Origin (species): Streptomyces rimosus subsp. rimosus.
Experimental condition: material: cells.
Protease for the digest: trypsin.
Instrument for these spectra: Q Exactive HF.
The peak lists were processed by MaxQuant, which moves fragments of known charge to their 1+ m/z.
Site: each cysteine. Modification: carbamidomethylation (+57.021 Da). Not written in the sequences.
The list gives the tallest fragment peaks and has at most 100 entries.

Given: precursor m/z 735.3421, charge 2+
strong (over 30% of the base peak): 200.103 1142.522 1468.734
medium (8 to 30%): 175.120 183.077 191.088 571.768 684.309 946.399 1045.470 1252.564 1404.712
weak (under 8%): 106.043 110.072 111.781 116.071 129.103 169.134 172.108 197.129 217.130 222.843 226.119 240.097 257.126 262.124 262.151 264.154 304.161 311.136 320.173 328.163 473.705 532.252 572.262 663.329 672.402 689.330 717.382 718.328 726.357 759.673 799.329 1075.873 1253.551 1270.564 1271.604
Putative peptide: AQQPVFDHNEER (99%)
PTMs: none | Theoretical neutral mass: 1468.6695 Da | Bonds covered: 8 of 11 | Protein match: Peptide deformylase (def1, A0ABY3YYM1) | Residues: 2-13 | Taxon: Streptomyces rimosus | Observed mass: 1468.670 Da | Order not shown by the fragments: A1-Q2, H8-E10
Labelled peaks:
110.072,H immonium
169.134,internal PV-CO
172.108,a2+
175.120,y1+
183.077,b2-NH3+
197.129,internal PV
200.103,b2+
226.119,internal QP
257.126,internal QQ
304.161,y2+
311.136,b3-NH3+
328.163,b3+
473.705,y7++
571.768,y9++
684.309,y5+
799.329,y6+
946.399,y7+
1045.470,y8+
1142.522,y9+
1252.564,y10-H2O+
1253.551,y10-NH3+
1270.564,y10+